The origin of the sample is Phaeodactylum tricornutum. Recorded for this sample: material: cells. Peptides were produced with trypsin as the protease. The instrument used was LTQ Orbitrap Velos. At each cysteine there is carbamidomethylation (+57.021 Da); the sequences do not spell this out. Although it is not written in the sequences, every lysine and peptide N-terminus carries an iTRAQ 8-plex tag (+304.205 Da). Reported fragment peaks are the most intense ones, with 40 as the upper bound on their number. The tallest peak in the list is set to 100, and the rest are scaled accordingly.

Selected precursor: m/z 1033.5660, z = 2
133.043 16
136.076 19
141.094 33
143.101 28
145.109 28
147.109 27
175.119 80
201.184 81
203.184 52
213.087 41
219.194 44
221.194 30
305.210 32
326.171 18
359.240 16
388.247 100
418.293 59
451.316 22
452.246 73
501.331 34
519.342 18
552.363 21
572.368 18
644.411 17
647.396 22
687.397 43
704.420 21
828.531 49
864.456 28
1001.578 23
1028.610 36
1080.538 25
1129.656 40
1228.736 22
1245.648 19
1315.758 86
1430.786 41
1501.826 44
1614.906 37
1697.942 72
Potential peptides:
  M[+15.9949]LADSVTAEAIATIIAR, good
PTMs: oxidation on M1
Formula: C82[13C]7H156N23[15N]O29S
Mass error: -10.7 ppm
Explained intensity: 46%
Bonds covered: 11 of 16
Taxon: Phaeodactylum tricornutum
Observed mass: 2065.117 Da
Order not shown by the fragments: A8-E9, A10-I11, A12-I14, I15-A16
Assigned peaks: y1 at 175.119; cleaved tag at 305.210; y3 at 359.240; b1 at 452.246; b2-CH4SO at 501.331; b3-CH4SO at 572.368; y6 at 644.411; b4-CH4SO at 687.397; y8 at 828.531; precursor-CH4SO++ at 1001.578; y10 at 1028.610; y11 at 1129.656; y12 at 1228.736; y13 at 1315.758; y14 at 1430.786; y15 at 1501.826; y16 at 1614.906